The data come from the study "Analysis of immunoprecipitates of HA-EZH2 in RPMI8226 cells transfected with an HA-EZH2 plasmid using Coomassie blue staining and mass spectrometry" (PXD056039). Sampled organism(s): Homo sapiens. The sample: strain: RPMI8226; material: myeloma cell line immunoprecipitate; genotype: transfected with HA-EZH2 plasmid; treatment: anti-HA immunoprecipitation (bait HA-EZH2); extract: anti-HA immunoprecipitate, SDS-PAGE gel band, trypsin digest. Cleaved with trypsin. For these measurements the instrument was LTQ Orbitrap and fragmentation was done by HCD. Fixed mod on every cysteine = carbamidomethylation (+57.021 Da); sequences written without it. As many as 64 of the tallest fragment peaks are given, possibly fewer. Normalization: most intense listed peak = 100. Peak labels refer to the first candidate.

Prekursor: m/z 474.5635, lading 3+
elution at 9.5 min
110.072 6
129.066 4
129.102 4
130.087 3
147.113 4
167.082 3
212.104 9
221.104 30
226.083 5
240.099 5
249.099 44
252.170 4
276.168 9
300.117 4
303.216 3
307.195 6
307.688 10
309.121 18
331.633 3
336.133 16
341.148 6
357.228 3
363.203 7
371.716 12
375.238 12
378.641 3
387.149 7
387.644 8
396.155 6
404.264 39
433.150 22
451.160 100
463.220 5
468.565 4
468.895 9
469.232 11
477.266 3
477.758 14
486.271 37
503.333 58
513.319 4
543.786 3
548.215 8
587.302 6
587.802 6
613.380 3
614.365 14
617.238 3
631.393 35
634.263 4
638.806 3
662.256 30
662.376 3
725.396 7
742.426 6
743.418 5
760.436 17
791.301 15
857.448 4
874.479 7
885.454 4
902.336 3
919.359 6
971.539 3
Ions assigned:
  147.11 y1
  303.22 y2
  404.26 y3
  503.33 y4
  252.17 y4++
  631.39 y5
  760.44 y6
  874.48 y7
  971.54 y8
  486.27 y8++
  543.79 y9++
  587.30 y10++
  249.10 b2
  336.13 b3
  451.16 b4
  226.08 b4++
  548.22 b5
  662.26 b6
  331.63 b6++
  791.30 b7
  396.16 b7++
  919.36 b8
  129.10 y1-H2O
  130.09 y1-NH3
  613.38 y5-H2O
  614.37 y5-NH3
  307.20 y5-H2O++
  307.69 y5-NH3++
  742.43 y6-H2O
  743.42 y6-NH3
  371.72 y6-H2O++
  857.45 y7-NH3
  477.27 y8-H2O++
  477.76 y8-NH3++
  433.15 b4-H2O
  387.15 b7-H2O++
  387.64 b7-NH3++
  902.34 b8-NH3
  221.10 a2
  634.26 a6
  468.57 p-H2O+++
  468.90 p-NH3+++
  212.10 internal PN
  341.15 internal PNE
  357.23 internal VTR
  110.07 immonium H
  469.23 p-NH3+++ isotope
  587.80 y10++ isotope
Peptide candidates:
#1 [-17.0265]-QHSDPNEQVTRK: 0.99
Elemental formula: C58H92N20O22
Error: -0.6 ppm
Bond coverage: 10 of 11
From protein: Transcription factor AP-2-alpha (TFAP2A, P05549)
Position in protein: 324-335
Organism: Homo sapiens
Precursor neutral mass: 1420.669 Da